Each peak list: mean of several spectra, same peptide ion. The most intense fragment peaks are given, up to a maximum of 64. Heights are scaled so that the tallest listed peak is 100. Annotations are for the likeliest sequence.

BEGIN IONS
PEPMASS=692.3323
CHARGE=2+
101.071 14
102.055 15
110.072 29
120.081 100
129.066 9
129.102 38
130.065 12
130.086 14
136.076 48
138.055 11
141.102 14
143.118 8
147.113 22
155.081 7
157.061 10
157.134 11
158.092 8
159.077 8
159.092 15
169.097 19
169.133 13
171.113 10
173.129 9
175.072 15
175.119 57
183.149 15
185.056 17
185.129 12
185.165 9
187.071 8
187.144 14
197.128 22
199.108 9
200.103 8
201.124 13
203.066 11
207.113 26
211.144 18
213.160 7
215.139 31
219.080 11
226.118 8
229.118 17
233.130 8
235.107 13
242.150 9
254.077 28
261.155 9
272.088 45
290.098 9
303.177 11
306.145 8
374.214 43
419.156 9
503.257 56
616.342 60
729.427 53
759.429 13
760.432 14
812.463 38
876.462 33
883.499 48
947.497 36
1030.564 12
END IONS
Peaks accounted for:
175.119	y(1)
303.177	y(2)
374.214	y(3)
503.257	y(4)
616.342	y(5)
729.427	y(6)
876.462	y(7)
947.497	y(8)
203.066	b(2)
290.098	b(3)
158.092	y(1)-NH3
812.463	y(7)-CH4SO
883.499	y(8)-CH4SO
1030.564	y(9)-CH4SO
185.056	b(2)-H2O
272.088	b(3)-H2O
419.156	b(4)-H2O
175.072	a(2)
200.103	internal-AQ
207.113	internal-SF-CO
219.080	internal-AM[Oxidation]
235.107	internal-SF
306.145	internal-SFA
101.071	immonium Q
102.055	immonium E
120.081	immonium F
Match: DSSFAM[Oxidation]LLEAQR 99%
Modified residues: oxidation on M6
Calculated mass: 1382.6500 Da
Matched intensity: 57%
Bond coverage: 10 of 11
Protein: Glutathione synthetase (gshB, P04425)
Organism: Escherichia coli
Stretches of unproven order: D1-S2

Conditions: The sample originates from Escherichia coli. Fragmentation was done with HCD.